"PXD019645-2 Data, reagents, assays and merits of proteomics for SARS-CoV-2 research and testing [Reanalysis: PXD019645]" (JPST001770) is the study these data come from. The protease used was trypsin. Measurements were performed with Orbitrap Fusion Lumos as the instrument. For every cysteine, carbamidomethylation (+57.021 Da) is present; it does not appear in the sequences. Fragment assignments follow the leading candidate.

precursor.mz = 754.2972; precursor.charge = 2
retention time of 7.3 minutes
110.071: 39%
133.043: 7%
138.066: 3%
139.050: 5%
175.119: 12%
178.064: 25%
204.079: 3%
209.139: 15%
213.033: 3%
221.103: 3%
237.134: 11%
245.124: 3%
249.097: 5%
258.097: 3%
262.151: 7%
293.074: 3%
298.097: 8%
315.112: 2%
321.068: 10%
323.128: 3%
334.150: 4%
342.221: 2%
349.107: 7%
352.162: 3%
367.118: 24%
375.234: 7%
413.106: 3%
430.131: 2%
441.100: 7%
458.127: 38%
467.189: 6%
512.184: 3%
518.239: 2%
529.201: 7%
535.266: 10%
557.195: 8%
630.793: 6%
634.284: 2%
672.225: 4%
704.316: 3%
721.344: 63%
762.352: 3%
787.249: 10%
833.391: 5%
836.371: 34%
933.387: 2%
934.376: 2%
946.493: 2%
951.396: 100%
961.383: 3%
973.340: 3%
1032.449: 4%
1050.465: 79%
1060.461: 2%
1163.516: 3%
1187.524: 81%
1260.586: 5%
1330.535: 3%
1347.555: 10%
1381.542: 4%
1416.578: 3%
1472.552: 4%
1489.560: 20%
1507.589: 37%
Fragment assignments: {"y1": 175.119, "y2": 262.151, "y3": 375.234, "y4": 535.266, "y5": 721.344, "y6": 836.371, "y7": 951.396, "y8": 1050.465, "y9": 1187.524, "y10": 1347.555, "b2": 321.068, "b3": 458.127, "b4": 557.195, "b5": 672.225, "b6": 787.249, "y2-NH3": 245.124, "y4-NH3": 518.239, "y5-NH3": 704.316, "y7-H2O": 933.387, "y7-NH3": 934.376, "y8-H2O": 1032.449, "y10-NH3": 1330.535, "a1": 133.043, "a2": 293.074, "a3": 430.131, "a4": 529.201, "precursor": 1507.589, "int HV-CO": 209.139, "int HV": 237.134, "int CH": 298.097, "int HVD": 352.162, "int HVDD": 467.189, "Imm-H": 110.071}
Best match: CCHVDDWCLSR
Reliability: very high, 99%
Formula: C60H90N20O20S3
Calculated monoisotopic mass: 1506.5802 Da
Cleavages seen: 10 of 10
Neutral mass: 1506.580 Da